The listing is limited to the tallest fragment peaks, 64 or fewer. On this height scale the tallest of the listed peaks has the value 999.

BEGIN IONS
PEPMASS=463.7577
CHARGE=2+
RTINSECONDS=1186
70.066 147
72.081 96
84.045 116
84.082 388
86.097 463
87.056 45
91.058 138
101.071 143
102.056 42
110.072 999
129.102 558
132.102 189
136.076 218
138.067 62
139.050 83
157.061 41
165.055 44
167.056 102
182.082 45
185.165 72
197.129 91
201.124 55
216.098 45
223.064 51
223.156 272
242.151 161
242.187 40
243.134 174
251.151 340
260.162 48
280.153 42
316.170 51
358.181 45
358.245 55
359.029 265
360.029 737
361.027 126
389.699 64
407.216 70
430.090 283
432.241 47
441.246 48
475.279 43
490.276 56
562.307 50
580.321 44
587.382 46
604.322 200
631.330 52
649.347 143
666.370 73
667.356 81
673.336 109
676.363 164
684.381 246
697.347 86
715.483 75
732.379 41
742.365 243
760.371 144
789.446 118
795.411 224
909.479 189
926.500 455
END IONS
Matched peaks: 84.045 = imm Q-NH3; 84.082 = imm K-NH3; 86.097 = imm L/I; 87.056 = imm N; 101.071 = imm Q; 110.072 = imm H; 132.102 = y1; 223.156 = a2; 242.151 = y2-H2O; 243.134 = y2-NH3; 251.151 = b2; 260.162 = y2; 389.699 = b7-NH3(2+); 475.279 = b4-H2O; 562.307 = b5-H2O; 580.321 = b5; 649.347 = b6-H2O; 667.356 = b6; 676.363 = y6; 789.446 = y7; 795.411 = b7
Best match: HLKNSSQL (0.99)
Formula: C39H67N13O13
Explained intensity: 43%
From protein: RING finger protein 145 (RNF145, Q96MT1)
Residues: 577-584
Residues the ladder does not order: K3-S5

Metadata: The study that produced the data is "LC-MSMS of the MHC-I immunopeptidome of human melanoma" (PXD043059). The origin of the sample is Homo sapiens. Experimental condition: extract: MHC class I immunoprecipitated peptides. Note that the peptides were measured with no protease digestion. Instrument used: orbitrap.